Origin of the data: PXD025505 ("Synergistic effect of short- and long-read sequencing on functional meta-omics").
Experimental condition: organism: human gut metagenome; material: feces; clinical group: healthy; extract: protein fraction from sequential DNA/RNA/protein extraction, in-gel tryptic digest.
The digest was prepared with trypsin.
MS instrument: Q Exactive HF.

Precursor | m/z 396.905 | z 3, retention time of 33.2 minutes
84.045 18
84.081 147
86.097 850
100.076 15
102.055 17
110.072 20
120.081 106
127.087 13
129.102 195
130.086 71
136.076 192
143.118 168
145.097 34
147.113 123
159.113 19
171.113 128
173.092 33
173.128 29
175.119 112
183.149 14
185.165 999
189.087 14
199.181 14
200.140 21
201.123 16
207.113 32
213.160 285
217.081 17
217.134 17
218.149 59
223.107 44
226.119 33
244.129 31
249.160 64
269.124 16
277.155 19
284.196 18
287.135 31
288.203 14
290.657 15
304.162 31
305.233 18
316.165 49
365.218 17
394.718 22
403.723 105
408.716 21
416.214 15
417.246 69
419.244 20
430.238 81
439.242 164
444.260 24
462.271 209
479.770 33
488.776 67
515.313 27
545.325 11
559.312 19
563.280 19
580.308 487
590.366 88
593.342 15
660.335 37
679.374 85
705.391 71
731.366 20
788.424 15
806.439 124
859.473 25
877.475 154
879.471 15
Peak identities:
84.081	Imm-K-17
86.097	Imm-L/I
120.081	Imm-F
129.102	y1-18
130.086	y1-17
143.118	int. VA-28
145.097	int. AT-28
147.113	y1
171.113	int. VA
173.092	int. AT
185.165	a2
189.087	int. TD-28
200.140	y2-18
201.123	y2-17
213.160	b2
217.081	int. TD
218.149	y2
244.129	int. DK
284.196	int. LVA
316.165	int. PFA
365.218	y3
394.718	y7-18^2
403.723	y7^2
416.214	int. ATDK
430.238	y8-18^2
439.242	y8^2
444.260	y4-18
462.271	y4
479.770	y9-18^2
488.776	y9^2
590.366	y5
705.391	y6
788.424	y7-18
806.439	y7
859.473	y8-18
877.475	y8
Leading candidate: VLVATDKPFAK (99%)
Elemental formula: C56H93N13O15 | Intensity explained: 74% | Order taken from the database: V1-L2